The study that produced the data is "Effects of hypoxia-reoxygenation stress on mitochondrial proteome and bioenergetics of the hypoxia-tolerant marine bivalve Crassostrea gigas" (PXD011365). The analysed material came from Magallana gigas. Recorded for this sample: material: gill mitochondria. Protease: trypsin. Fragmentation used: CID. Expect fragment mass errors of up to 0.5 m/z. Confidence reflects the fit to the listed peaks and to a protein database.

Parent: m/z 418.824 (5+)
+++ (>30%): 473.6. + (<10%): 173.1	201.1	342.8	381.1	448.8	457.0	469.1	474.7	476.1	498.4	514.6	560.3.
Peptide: TVVIHADVDDLGKGGHELSK
Confidence in the match: 0.90
PTMs: none
Calculated mass: 2089.0804 Da
Cleavages seen: 3 of 19
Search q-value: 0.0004
Residues the ladder does not order: T1-V2, V3-I4, H5-D10, L11-K20
Labelled peaks: 173.1 is a2; 201.1 is b2; 342.8 is y10^3+; 560.3 is y16^3+